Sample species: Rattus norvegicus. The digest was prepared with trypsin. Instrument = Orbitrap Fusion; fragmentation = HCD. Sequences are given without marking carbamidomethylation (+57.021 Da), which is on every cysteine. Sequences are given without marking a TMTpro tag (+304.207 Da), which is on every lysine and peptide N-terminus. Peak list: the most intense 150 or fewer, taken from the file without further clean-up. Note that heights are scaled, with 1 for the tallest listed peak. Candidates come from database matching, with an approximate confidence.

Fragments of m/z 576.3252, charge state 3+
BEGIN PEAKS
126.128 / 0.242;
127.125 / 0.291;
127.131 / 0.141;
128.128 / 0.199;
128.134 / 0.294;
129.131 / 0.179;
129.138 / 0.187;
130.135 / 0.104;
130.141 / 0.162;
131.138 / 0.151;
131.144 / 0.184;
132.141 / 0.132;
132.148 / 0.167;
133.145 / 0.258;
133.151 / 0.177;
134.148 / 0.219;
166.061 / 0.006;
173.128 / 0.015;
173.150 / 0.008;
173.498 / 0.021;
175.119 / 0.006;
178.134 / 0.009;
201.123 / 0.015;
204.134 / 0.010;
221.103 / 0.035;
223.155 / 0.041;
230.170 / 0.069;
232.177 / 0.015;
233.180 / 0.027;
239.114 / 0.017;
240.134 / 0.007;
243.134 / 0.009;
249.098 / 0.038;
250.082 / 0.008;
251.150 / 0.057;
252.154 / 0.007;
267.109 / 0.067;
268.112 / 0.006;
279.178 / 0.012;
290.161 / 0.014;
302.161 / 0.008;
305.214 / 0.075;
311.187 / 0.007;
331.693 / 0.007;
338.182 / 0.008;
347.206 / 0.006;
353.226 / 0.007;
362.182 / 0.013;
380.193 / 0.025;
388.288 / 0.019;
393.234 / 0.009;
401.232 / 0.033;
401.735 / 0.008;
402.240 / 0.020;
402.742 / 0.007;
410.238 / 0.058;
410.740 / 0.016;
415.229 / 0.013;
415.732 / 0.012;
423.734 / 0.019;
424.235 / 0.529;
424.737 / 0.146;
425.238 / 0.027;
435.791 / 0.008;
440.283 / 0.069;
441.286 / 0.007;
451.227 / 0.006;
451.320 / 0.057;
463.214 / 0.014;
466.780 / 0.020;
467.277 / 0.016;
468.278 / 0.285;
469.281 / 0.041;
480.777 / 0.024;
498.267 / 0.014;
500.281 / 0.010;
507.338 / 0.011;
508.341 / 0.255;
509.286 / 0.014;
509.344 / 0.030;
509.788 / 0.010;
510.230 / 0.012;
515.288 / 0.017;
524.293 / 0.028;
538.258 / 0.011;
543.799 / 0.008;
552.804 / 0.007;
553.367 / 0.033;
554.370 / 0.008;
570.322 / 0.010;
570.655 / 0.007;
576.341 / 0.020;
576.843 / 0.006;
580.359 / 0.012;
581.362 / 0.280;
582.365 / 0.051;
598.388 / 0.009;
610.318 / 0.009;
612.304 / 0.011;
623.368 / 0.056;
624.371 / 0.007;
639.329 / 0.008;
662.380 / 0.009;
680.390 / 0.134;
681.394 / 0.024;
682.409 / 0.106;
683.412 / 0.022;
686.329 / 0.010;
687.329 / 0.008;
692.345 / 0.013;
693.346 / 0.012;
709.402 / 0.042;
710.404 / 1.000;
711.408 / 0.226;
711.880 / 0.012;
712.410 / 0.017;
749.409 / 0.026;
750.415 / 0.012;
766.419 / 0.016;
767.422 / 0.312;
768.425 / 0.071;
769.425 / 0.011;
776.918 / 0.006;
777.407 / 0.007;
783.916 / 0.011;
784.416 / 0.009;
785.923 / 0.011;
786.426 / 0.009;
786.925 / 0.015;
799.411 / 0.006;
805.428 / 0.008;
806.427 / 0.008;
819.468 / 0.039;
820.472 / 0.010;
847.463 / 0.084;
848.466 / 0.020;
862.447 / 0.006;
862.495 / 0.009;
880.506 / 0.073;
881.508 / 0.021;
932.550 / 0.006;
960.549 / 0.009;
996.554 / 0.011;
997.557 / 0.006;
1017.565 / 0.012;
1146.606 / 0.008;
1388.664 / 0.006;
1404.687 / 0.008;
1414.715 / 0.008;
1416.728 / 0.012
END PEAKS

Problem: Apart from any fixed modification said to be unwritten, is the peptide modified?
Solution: Modifications to report: none.

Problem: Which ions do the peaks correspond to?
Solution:
y1: 451.320
y2: 508.341
y3: 623.368
y4: 680.390
y5: 767.422
y6: 880.506
y7: 1017.565
y7^2: 509.286
y8: 1146.606
b1: 468.278
b2: 581.362
b3: 710.404
b4: 847.463
b4^2: 424.235
b5: 960.549
b5^2: 480.777
b6^2: 524.293
b7^2: 552.804
b8^2: 610.318
y4-H2O: 662.380
y4-H2O^2: 331.693
y5-H2O: 749.409
y6-H2O: 862.495
y7-H2O^2: 500.281
b4-H2O^2: 415.229
b6-H2O^2: 515.288
b7-H2O^2: 543.799
a1: 440.283
a2: 553.367
a3: 682.409
a4: 819.468
a5: 932.550
prec-H2O^3: 570.322
internal-LS-CO: 173.128
internal-LS: 201.123
internal-HL-CO: 223.155
internal-EH-CO: 239.114
internal-LE: 243.134
internal-EH-H2O: 249.098
internal-HL: 251.150
internal-EH: 267.109
internal-HLS: 338.182
internal-LEH-H2O: 362.182
internal-LEH: 380.193
intact tag: 305.214
reporter: 126.128
reporter: 127.125
reporter: 127.131
reporter: 128.128
reporter: 128.134
reporter: 129.131
reporter: 129.138
reporter: 130.135
reporter: 130.141
reporter: 131.138
reporter: 131.144
reporter: 132.141
reporter: 132.148
reporter: 133.145
reporter: 133.151
reporter: 134.148
internal-HL M+1: 252.154
internal-EH M+1: 268.112
b4-H2O^2 M+1: 415.732
b4^2 M+1: 424.737
b4^2 M+2: 425.238
a1 M+1: 441.286
b1 M+1: 469.281
y2 M+1: 509.344
y7^2 M+1: 509.788
a2 M+1: 554.370
prec-H2O^3 M+1: 570.655
b2 M+1: 582.365
y3 M+1: 624.371
y4 M+1: 681.394
a3 M+1: 683.412
b3 M+1: 711.408
b3 M+2: 712.410
y5-H2O M+1: 750.415
y5 M+1: 768.425
y5 M+2: 769.425
a4 M+1: 820.472
b4 M+1: 848.466
y6 M+1: 881.508

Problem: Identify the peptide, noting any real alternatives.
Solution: YLEHLSGDGK [very high, 99%]

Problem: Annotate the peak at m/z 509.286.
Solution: m/z 509.286 is labelled y7^2, which refers to the last 7 residues (HLSGDGK), charge 2+.